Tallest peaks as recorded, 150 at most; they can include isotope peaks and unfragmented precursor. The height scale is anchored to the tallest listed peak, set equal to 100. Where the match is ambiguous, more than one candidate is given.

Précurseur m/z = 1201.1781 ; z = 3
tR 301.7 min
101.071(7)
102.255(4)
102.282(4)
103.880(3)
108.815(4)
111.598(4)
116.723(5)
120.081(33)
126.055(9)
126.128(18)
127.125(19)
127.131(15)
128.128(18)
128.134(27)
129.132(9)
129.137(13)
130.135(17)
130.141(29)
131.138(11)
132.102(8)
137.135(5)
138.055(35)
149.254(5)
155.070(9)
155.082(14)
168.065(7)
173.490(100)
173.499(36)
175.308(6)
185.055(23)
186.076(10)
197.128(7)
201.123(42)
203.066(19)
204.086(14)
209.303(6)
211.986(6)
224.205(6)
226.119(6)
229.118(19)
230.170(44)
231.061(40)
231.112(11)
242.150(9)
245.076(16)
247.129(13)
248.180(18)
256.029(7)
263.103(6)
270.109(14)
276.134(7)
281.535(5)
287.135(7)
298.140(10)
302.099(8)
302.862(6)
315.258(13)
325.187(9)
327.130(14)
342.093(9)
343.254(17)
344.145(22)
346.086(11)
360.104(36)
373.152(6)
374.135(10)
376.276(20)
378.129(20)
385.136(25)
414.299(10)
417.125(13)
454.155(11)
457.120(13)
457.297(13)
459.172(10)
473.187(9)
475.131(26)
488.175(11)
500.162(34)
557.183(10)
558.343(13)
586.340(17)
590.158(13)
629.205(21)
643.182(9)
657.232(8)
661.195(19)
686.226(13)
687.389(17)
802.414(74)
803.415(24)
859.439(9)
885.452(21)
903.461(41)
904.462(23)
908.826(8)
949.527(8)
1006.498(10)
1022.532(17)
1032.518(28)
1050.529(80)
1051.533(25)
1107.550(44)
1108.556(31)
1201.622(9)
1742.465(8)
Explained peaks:
b7	1050.529
b5	802.414
cleaved tag	230.170
b8	1107.550
b6	903.461
int DDE	360.104
int PGDDD	500.162
immonium F	120.081
b8 iso1	1108.556
reporter	130.141
b7-H2O	1032.518
reporter	128.134
int DDDE	475.131
b7 iso1	1051.533
int PGDD	385.136
b5 iso1	803.415
b6 iso1	904.462
y3-H2O	344.145
int PGDDDE	629.205
b6-H2O	885.452
int FDD	378.129
y2-H2O	229.118
reporter	127.125
reporter	126.128
reporter	128.128
b1	343.254
a7	1022.532
b4	687.389
b3	586.340
reporter	130.135
reporter	127.131
int PGD	270.109
int GPGD	327.130
b2	457.297
reporter	129.137
int ADDD	417.125
a3	558.343
y2	247.129
a1	315.258
int DDD	346.086
reporter	131.138
int DIDD	459.172
int DDEI	473.187
int DDE-H2O	342.093
reporter	129.132
y1	132.102
int ADD	302.099
immonium Q	101.071
Sequences that fit:
* [+229.1629]-INETDTFGPGDDDEIQFDDIADDDEDIDDI - high
Modified residues: a TMT 6/10/11-plex tag on the N-terminus
Chemical formula: C148[13C]4H222N33[15N]O67
Calculated monoisotopic mass: 3600.5114 Da
Share of listed intensity explained: 59%
Measured neutral mass: 3600.512 Da

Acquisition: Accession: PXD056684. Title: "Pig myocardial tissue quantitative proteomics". Sample from Sus scrofa domesticus. Experimental condition: strain: Large White; material: myocardial tissue. The digest was prepared with trypsin. MS instrument: Orbitrap Fusion | fragmentation: HCD.